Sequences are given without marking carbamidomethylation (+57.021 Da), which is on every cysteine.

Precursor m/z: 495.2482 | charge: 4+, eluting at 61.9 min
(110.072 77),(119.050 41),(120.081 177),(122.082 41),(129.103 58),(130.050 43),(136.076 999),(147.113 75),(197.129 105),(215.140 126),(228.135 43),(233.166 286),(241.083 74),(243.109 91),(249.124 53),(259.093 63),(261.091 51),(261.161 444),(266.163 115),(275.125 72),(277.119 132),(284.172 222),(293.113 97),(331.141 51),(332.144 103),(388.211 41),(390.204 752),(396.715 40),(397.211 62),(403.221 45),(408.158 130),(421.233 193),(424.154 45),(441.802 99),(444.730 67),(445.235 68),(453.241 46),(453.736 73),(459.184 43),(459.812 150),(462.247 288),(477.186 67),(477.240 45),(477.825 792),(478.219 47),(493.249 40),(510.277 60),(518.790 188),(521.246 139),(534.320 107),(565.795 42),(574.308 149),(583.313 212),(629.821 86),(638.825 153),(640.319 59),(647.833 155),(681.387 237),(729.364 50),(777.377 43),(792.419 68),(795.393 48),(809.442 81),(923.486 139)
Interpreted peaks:
| m/z | ion |
|---|---|
| 110.072 | imm(H) |
| 120.081 | imm(F) |
| 129.103 | y1-H2O |
| 136.076 | imm(Y) |
| 147.113 | y1 |
| 228.135 | internal IN |
| 233.166 | a2 |
| 241.083 | internal EE-H2O |
| 243.109 | internal NQ |
| 249.124 | internal FE-CO |
| 259.093 | internal EE |
| 261.091 | internal EM |
| 261.161 | b2 |
| 266.163 | y2-H2O |
| 275.125 | internal HH |
| 277.119 | internal FE |
| 284.172 | y2 |
| 293.113 | internal YE |
| 388.211 | internal LHH |
| 390.204 | b3 |
| 396.715 | y6-NH3++ |
| 403.221 | y3-H2O |
| 408.158 | internal FEM |
| 421.233 | y3 |
| 424.154 | internal EMY |
| 453.736 | y7-NH3++ |
| 462.247 | y7++ |
| 493.249 | a4 |
| 510.277 | y8-NH3++ |
| 518.790 | y8++ |
| 521.246 | b4 |
| 534.320 | y4 |
| 574.308 | y9-H2O++ |
| 583.313 | y9++ |
| 638.825 | y10-H2O++ |
| 647.833 | y10++ |
| 681.387 | y5 |
| 729.364 | y11++ |
| 792.419 | y6-NH3 |
| 809.442 | y6 |
| 923.486 | y7 |
Match: IFEMYEEINQFLHHK, probability 0.99
Modified residues: none | Elemental formula: C92H132N22O25S | Calculated mass: 1976.9455 Da | Backbone bonds with an ion: 13 of 14 | Residues whose order the peaks leave open: I1-F2

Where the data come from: Taxon: Homo sapiens. Fragmented using HCD.